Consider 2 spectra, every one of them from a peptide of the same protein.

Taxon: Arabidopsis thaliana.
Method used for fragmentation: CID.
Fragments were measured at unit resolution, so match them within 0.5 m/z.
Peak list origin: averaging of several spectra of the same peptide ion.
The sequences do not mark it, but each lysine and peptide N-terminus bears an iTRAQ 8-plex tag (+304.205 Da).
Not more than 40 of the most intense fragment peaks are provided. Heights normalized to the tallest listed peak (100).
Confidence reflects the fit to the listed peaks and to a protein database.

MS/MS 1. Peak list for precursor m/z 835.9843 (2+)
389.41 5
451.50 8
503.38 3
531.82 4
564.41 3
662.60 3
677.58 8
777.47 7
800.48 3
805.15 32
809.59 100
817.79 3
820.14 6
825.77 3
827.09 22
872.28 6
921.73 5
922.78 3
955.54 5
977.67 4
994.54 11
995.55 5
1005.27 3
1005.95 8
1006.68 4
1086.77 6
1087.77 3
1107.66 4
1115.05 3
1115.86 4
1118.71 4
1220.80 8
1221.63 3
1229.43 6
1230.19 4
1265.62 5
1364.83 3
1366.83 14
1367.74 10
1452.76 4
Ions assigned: 451.50 [y1 +K]; 564.41 [y2 +L]; 677.58 [y3 +I]; 955.54 [y5 +YD]; 1118.71 [y6 +Y]; 1265.62 [y7 +F]; 994.54 [b5]; 1107.66 [b6 +I]; 1220.80 [b7 +L]; 827.09 [parent-H2O^2+]; 995.55 [b5 isotope]; 1221.63 [b7 isotope]
First choice: TFYYDILK [secure, 99%]

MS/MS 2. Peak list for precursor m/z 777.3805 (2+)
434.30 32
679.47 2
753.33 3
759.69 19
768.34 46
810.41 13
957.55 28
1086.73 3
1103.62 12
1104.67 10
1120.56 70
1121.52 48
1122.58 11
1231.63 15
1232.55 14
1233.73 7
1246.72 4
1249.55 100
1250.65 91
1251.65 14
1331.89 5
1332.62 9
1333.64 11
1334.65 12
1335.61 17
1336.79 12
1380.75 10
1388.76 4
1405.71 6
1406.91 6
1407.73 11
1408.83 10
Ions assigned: 810.41 [y7]; 957.55 [y8 +F]; 1120.56 [y9 +Y]; 434.30 [b1 +E]; 1103.62 [b7]; 679.47 [y6-NH3]; 1086.73 [b7-NH3]; 768.34 [parent-H2O^2+]; 1104.67 [b7 isotope]; 1121.52 [y9 isotope]
First choice: EYFNSTGFER [secure, 99%]

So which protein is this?
Magnesium protoporphyrin IX methyltransferase, chloroplastic (CHLM, Q9SW18).

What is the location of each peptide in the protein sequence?
EYFNSTGFER (95-104), TFYYDILK (250-257).

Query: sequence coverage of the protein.
Together they cover 18 out of 312 residues (6%).